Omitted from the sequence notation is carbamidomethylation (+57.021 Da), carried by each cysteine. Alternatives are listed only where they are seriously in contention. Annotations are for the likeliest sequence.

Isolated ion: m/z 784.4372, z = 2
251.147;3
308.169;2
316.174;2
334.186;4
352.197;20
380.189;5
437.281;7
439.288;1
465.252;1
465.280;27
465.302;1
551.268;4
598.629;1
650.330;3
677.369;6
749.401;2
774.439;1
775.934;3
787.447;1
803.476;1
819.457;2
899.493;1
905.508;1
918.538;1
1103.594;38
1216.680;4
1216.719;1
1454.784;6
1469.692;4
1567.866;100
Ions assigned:
  551.27 y5
  650.33 y6
  749.40 y7
  1103.59 y11
  1216.68 y12
  677.37 y13++
  1454.78 y14
  352.20 b3
  465.28 b4
  918.54 b9
  334.19 b3-H2O
  775.93 p-NH3++
  1567.87 p
  251.15 internal HL
Peptide call: ITHLPTGVVVTSSEK (prob. 0.99)
PTMs: none
Chemical formula: C69H118N18O23
Monoisotopic mass: 1566.8617 Da
Precursor mass error: -1.2 ppm
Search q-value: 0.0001
Precursor neutral mass: 1566.860 Da
Residues the ladder does not order: P5-V8, T11-K15

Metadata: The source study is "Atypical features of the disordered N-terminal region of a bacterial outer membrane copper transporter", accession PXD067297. In terms of species, the sample is from Caulobacter vibrioides NA1000. Sample conditions: strain: NA1000; medium: PYE. Proteins were proteolysed with trypsin. Acquisition instrument: timsTOF Pro.